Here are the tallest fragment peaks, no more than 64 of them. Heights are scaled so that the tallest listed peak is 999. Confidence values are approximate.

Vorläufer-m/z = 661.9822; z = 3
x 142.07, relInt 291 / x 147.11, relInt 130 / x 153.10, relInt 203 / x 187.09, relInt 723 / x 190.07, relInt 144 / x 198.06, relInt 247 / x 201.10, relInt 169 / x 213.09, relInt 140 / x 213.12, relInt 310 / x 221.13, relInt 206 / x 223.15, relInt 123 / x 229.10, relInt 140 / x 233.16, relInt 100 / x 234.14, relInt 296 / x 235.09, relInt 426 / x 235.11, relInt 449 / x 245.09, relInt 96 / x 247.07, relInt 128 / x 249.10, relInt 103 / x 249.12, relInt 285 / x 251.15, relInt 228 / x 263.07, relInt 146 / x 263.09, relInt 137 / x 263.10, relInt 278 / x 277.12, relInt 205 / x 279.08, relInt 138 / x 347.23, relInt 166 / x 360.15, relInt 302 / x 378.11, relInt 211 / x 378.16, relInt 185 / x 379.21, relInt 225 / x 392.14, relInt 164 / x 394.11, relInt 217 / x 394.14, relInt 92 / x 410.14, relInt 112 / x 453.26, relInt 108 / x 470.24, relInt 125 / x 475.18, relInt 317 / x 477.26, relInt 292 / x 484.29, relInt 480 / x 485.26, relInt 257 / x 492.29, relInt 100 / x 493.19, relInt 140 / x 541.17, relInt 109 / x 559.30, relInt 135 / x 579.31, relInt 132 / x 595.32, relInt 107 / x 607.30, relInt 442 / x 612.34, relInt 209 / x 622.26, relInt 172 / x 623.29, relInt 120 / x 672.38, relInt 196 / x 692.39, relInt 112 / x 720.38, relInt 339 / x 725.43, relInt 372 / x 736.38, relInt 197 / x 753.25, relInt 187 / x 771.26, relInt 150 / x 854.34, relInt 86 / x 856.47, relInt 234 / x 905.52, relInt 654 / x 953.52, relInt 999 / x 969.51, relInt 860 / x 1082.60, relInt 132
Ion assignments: 147.11 = y1; 234.14 = y2; 279.08 = b2; 347.23 = y3; 360.15 = internal FET-H2O; 378.16 = internal FET; 379.21 = internal LQH; 392.14 = internal DFE; 394.11 = b3; 394.14 = internal MDF; 470.24 = internal PMLQ; 477.26 = y8²⁺; 484.29 = y4; 492.29 = internal LQHI; 493.19 = internal DFET; 541.17 = b4; 595.32 = y5-NH3; 607.30 = internal PMLQH; 612.34 = y5; 720.38 = internal PMLQHI; 725.43 = y6; 753.25 = b6-H2O; 771.26 = b6; 854.34 = b7-CH4SO; 856.47 = y7; 953.52 = y8
Candidate peptides:
* M[Oxidation]MDFETFLPMLQHISK | medium
* MM[Oxidation]DFETFLPMLQHISK | very low
Protein: Myosin light chain 3 (Myl3, P09542)

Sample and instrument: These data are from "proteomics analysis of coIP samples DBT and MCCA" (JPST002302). In terms of species, the sample is from Mus musculus. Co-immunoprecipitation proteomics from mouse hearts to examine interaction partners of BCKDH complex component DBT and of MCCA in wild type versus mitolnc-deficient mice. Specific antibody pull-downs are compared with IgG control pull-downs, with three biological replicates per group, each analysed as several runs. Sample conditions: treatment: anti-DBT antibody pull-down. Protein cleavage by trypsin. Instrument: Q Exactive (fragmentation by HCD).